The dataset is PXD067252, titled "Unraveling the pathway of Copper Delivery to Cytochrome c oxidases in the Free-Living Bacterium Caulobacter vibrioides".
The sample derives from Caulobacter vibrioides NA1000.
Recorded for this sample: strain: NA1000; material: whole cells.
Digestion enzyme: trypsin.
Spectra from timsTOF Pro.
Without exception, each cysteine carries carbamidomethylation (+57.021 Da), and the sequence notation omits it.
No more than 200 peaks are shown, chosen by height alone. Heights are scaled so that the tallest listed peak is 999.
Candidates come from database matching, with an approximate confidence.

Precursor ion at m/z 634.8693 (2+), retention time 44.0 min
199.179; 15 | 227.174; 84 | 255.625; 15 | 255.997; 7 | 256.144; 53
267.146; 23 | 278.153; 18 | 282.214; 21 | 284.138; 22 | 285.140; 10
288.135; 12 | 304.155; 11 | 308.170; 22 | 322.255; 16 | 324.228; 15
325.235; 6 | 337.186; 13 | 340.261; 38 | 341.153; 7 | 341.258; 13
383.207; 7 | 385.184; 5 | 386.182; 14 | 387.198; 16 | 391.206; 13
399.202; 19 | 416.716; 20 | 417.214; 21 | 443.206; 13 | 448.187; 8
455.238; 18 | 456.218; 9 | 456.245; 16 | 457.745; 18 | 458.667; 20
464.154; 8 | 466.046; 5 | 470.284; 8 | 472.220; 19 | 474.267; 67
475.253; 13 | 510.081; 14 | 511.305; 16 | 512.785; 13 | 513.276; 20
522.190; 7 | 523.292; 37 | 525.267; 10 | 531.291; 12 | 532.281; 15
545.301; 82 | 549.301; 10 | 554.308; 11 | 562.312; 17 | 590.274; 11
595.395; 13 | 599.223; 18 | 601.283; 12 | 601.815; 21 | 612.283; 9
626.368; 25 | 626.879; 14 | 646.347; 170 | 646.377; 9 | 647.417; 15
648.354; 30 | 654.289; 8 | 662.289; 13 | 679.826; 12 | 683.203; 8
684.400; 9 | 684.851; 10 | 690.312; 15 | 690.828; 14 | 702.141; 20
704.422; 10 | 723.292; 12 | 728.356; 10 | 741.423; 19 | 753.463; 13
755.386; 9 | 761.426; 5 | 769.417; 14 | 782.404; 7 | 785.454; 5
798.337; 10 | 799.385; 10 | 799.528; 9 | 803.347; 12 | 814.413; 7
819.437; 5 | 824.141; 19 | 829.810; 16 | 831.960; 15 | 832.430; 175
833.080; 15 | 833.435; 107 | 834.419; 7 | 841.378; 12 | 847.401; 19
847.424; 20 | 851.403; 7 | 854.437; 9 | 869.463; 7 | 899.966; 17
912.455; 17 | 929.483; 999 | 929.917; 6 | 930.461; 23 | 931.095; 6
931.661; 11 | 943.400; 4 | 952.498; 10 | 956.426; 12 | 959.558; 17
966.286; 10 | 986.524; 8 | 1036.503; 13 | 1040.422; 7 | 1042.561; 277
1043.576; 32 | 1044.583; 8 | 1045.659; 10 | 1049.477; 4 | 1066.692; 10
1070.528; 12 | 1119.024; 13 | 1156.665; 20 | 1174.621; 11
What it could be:
1. ILLPWTAGLER - 0.99
Modifications: none | Calculated mass: 1267.7289 Da | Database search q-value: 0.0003 | Source protein: Type II secretion pathway protein M (CCNA_00181, A0A0H3C2Y8) | Protein positions: 118-128
Marked peaks: 929.48 (y8) | 1042.56 (y9) | 832.43 (y7) | 646.35 (y6) | 833.44 (y7+i) | 227.17 (b2) | 545.30 (y5) | 474.27 (y4) | 256.14 (internal PW-CO) | 340.26 (b3) | 284.14 (internal PW) | 417.21 (y7^2+i) | 416.72 (y7^2) | 513.28 (y9-NH3^2) | 912.46 (y8-NH3) | 199.18 (a2) | 324.23 (internal LLP) | 512.79 (y9-H2O^2) | 288.14 (internal WT) | 304.16 (y2) | 456.22 (internal PWTA) | 814.41 (y7-H2O) | 385.18 (internal PWT)